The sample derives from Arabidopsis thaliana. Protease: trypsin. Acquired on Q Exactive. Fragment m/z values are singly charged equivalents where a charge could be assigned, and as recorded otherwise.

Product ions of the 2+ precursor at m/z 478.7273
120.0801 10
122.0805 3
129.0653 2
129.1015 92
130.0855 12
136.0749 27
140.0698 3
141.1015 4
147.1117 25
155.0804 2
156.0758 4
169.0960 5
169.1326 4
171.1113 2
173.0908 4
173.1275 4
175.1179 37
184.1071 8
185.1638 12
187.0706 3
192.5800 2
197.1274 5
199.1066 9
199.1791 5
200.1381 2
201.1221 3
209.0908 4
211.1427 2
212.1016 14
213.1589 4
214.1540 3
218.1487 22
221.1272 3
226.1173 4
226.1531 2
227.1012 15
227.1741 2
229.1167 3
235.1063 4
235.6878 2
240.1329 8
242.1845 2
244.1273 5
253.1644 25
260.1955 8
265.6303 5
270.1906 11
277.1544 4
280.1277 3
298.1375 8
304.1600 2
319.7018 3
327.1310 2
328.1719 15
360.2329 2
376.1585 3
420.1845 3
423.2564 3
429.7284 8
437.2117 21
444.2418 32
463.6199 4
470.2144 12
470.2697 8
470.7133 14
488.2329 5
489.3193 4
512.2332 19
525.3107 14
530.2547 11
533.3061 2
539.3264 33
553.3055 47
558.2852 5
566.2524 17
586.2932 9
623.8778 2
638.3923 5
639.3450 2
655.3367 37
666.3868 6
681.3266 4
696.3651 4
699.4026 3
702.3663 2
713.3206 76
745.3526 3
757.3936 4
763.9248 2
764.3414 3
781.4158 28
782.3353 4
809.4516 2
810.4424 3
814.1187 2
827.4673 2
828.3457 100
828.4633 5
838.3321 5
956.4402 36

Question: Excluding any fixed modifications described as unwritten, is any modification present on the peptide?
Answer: No modifications to list.

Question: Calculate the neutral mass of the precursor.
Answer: Applying (m/z − 1.00728) × 2 yields 955.440 Da.

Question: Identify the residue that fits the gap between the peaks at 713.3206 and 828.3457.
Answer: Observed 115.0251, residue mass 115.0269, matched to aspartate (D).

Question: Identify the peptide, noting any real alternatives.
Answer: KDFEFDR
Posterior probability: 99%
Lower-ranked matches: none found

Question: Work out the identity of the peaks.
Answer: 828.35 y6, 713.32 y5, 175.12 y1, 956.44 prec, 437.21 y3, 566.25 y4, 227.10 b2-NH3, 470.71 prec-NH3^2+ isotope, 470.21 prec-NH3^2+, 120.08 immonium F, 244.13 b2, 782.34 b6, 226.12 b2-H2O, 420.18 y3-NH3

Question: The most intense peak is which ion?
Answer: The peak at m/z 828.3457 is y6: the last 6 residues (DFEFDR), charge 1+.

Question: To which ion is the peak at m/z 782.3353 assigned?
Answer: For m/z 782.3353, the assignment is b6: the first 6 residues (KDFEFD), charge 1+.

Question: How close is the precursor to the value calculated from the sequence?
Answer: Against the calculated m/z of 478.7272, the error is +0.1 ppm.

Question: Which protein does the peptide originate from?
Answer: Kinesin-like protein KIN-14A (KIN14A, Q9LX99), residues 183 to 189 (not unique: other genes encoding it, 4).